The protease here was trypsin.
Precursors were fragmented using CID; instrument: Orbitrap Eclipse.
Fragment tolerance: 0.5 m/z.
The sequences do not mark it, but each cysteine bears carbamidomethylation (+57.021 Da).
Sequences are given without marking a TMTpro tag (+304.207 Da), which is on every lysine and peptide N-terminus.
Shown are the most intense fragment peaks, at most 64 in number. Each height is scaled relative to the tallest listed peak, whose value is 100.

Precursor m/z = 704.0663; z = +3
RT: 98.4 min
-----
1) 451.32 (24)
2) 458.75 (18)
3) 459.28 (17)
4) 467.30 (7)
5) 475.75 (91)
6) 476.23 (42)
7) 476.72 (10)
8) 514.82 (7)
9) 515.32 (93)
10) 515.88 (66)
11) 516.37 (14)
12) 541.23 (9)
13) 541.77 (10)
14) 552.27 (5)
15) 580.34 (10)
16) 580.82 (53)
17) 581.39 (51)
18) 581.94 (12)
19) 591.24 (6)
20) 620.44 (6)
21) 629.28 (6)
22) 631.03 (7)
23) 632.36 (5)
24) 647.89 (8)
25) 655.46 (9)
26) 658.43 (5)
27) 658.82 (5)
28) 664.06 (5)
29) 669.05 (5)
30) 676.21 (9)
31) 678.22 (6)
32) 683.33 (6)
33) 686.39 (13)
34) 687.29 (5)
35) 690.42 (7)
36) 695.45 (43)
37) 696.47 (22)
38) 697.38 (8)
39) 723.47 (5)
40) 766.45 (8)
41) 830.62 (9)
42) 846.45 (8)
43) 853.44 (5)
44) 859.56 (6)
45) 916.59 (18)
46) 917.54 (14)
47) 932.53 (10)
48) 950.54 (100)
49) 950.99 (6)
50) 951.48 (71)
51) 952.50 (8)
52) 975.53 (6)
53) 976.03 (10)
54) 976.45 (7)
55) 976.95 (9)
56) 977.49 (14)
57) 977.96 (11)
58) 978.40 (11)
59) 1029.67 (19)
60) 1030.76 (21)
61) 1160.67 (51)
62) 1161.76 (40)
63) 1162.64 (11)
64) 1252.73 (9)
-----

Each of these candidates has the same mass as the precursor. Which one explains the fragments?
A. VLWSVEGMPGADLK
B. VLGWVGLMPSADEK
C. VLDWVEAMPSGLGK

Answer: B
Looking at matched b and y ions, we get 1 for A, 13 for B and 4 for C.

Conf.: 99%
Labelled peaks:
451.32 → y(1)+
475.75 → y(6)++
515.32 → b(7)++
541.77 → y(7)++
580.34 → y(2)+
580.82 → b(8)++
620.44 → b(9)-H2O++
664.06 → b(10)-H2O++
676.21 → y(10)++
695.45 → y(3)+
696.47 → y(3)+ isotope
766.45 → y(4)+
830.62 → b(13)++
853.44 → y(5)+
859.56 → b(5)+
916.59 → b(6)+
932.53 → y(6)-H2O+
950.54 → y(6)+
1029.67 → b(7)+
1160.67 → b(8)+
1161.76 → b(8)+ isotope